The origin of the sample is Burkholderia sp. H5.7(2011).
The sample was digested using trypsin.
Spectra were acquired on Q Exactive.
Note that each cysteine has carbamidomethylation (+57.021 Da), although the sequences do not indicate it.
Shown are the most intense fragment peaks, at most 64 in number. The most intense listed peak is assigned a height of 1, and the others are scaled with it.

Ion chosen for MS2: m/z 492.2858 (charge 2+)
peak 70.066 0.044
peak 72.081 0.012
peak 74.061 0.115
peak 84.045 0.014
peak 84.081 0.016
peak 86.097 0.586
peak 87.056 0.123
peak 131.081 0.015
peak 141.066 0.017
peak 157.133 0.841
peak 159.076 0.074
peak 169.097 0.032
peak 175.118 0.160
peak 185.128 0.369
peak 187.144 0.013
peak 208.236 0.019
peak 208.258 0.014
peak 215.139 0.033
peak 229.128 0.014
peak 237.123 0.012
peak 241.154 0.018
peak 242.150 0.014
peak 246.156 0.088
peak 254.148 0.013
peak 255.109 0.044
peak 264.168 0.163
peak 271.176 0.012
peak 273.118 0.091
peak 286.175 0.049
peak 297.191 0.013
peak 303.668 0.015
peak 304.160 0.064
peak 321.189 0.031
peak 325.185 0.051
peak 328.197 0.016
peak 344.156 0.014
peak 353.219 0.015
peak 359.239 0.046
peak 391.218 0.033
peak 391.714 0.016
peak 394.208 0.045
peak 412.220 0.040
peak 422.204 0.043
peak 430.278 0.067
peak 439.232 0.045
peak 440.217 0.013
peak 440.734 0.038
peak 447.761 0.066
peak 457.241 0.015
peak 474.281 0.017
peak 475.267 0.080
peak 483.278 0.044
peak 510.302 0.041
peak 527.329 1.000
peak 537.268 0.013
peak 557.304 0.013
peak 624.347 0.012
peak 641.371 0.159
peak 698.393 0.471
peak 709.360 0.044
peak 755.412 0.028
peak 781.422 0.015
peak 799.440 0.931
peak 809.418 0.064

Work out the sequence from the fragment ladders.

The precursor at m/z 492.2858, charge 2+, has a neutral mass of 982.557 Da.

y ladder from the C-terminus, baseline water + proton = 19.018:
y1 175.118: +156.100 = R
y2 246.156: +71.038 = A
y3 359.239: +113.083 = L/I
y4 430.278: +71.039 = A
y5 527.329: +97.051 = P
y6 641.371: +114.042 = N
y7 698.393: +57.022 = G
y8 799.440: +101.047 = T
What is left from the last y ion to MH+: 184.12 = a gap consistent with A + L/I

b-ion series, N-terminus onward, starting at 1.007 (a proton):
b2 185.128: +184.121 = a gap consistent with A + L/I
b3 286.175: +101.047 = T
b5 457.241: +171.066 = a gap consistent with G + N

So far the sequence reads [gap 184.121]TGNPALAR, with masses in place of the unread parts. I and L are not distinguished.

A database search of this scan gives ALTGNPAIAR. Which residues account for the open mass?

Gap 184.121 -> AL (184.121)
Peptide mass: 982.556 Da (calculated).

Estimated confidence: near certain
Ions assigned:
- y1 +R, 175.118
- y2 +A, 246.156
- y3 +I, 359.239
- y4 +A, 430.278
- y5 +P, 527.329
- y5(2+), 264.168
- y6 +N, 641.371
- y6(2+), 321.189
- y7 +G, 698.393
- y8 +T, 799.440
- b2 +AL, 185.128
- b3 +T, 286.175
- b5 +GN, 457.241
- y2-NH3, 229.128
- y5-NH3, 510.302
- y6-NH3, 624.347
- y8-H2O(2+), 391.218
- y8-NH3(2+), 391.714
- y9-H2O(2+), 447.761
- b4-H2O, 325.185
- b5-H2O, 439.232
- b5-NH3, 440.217
- b6-NH3, 537.268
- a2, 157.133
- precursor-H2O(2+), 483.278
- int TG-CO, 131.081
- int TG-H2O, 141.066
- int TG, 159.076
- int PA, 169.097
- int LT-CO, 187.144
- int LT, 215.139
- int TGN-H2O, 255.109
- int TGN, 273.118
- int PAIA, 353.219
- imm(P), 70.066
- imm(T), 74.061
- imm(L/I), 86.097
- imm(N), 87.056